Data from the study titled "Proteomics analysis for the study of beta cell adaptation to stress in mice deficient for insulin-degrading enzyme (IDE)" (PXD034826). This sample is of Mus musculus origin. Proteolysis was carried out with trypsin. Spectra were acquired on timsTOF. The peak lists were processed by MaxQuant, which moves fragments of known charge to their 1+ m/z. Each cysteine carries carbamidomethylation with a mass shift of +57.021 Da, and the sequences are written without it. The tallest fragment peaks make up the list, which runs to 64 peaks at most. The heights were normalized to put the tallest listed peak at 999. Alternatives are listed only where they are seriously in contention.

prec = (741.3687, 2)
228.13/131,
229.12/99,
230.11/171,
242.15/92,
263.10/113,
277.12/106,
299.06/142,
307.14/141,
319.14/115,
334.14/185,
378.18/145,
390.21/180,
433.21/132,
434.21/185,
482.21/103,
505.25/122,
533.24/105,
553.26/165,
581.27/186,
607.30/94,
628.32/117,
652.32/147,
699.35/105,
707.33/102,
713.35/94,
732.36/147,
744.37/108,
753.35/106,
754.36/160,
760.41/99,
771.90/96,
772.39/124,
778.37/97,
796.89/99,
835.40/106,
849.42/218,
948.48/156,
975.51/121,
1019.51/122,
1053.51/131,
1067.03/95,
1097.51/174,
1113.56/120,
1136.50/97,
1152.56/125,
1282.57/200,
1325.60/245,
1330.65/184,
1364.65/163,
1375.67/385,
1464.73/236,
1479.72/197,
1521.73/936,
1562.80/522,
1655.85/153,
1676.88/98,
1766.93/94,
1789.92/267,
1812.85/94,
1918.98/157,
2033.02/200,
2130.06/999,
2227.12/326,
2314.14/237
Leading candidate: SVEFAVAATDCIAK
Assignment confidence: 0.90
Not ruled out: none close
Elemental formula: C64H104N16O22S | Monoisotopic mass: 1480.7232 Da | Cleavages seen: 5 of 13 | Source protein: Alpha-2-HS-glycoprotein (AHSG, P12763) | Order not fixed by the main ion series: S1-F4, T9-K14
Explained peaks: y6 = 707.33, prec-H2O++ = 732.36, y7 = 778.37, y8 = 849.42, y9 = 948.48, y10 = 1019.51